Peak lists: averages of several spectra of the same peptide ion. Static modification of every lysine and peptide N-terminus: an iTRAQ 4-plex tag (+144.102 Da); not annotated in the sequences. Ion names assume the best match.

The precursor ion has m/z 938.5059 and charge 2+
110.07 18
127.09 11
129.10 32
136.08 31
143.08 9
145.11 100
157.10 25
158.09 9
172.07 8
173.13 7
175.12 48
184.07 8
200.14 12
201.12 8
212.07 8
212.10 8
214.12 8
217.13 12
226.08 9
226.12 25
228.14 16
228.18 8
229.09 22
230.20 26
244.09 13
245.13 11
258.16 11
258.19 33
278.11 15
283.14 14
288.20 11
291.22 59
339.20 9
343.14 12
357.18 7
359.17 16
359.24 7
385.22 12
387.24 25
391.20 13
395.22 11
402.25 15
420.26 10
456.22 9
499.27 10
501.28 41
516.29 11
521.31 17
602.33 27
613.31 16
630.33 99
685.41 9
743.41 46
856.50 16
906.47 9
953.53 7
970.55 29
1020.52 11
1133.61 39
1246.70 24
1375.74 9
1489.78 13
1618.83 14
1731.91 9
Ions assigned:
immonium Y	136.08
tag ion	145.11
y1-17	158.09
y1	175.12
NL-28 internal	200.14
EN-18 internal	226.08
NL internal	228.14
NN internal	229.09
a1	230.20
EN internal	244.09
b1	258.19
YN internal	278.11
y2	288.20
NNN internal	343.14
NEL internal	357.18
a2	359.24
y3-17	385.22
b2	387.24
LYN internal	391.20
y3	402.25
INNN internal	456.22
y4-17	499.27
b3	501.28
y4	516.29
a4	602.33
b4	630.33
b5	743.41
y7	856.50
b6	906.47
y8-17	953.53
y8	970.55
b7	1020.52
b8	1133.61
b9	1246.70
y11	1375.74
y12	1489.78
y13	1618.83
Candidate peptides:
1. IENELYNLINNNIR [99%]
Mods: only the fixed ones
Share of listed intensity explained: 69%
Bonds covered: 13 of 13
Order taken from the database: none

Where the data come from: The origin of the sample is Plasmodium falciparum. Fragmentation | HCD.